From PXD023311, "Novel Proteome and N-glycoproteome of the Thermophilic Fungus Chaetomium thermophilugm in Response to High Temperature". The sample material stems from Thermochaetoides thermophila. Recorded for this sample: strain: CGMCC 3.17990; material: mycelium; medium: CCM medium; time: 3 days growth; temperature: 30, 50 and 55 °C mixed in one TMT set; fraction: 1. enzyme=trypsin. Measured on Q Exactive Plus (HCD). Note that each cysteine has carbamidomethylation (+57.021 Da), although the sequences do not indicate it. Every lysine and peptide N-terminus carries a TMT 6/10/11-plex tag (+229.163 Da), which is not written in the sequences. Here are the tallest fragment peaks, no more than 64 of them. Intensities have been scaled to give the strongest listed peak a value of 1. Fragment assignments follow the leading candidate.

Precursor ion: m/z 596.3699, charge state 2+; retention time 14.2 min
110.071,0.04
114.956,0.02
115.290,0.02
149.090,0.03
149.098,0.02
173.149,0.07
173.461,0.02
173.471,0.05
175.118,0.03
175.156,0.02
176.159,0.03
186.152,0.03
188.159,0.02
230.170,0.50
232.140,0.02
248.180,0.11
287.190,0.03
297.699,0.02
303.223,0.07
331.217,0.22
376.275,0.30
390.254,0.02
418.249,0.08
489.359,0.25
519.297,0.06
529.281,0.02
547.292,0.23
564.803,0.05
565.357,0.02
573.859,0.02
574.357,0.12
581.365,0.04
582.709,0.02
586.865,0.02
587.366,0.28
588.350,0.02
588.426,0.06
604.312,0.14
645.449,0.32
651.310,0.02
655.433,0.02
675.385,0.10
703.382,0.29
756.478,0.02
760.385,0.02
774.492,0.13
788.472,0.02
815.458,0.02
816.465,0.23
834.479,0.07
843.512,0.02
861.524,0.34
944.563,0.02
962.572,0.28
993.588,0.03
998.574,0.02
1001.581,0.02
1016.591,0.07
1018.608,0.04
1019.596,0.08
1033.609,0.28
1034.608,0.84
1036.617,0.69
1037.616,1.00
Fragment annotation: 230.170: cleaved tag, 303.223: a1, 331.217: b1, 376.275: y1, 390.254: a2, 418.249: b2, 489.359: y2, 519.297: a3, 529.281: b3-H2O, 547.292: b3, 587.366: p-H2O++, 588.426: y3, 604.312: b4, 645.449: y4, 675.385: a5, 703.382: b5, 756.478: y5-H2O, 774.492: y5, 788.472: a6, 816.465: b6, 843.512: y6-H2O, 861.524: y6
Suggested sequence: TSEGVLK
Match probability: 0.99
Also possible: none found
Modifications: only the fixed ones | Monoisotopic mass: 1190.7276 Da | Mass error: -2.0 ppm | Backbone bonds with an ion: 6 of 6 | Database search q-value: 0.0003 | Protein: Lysine decarboxylase-like protein (CTHT_0028220, G0S7I1) | Position in protein: 225-231 | Protein's organism: Chaetomium thermophilum | Neutral mass: 1190.725 Da | Residues whose order the peaks leave open: none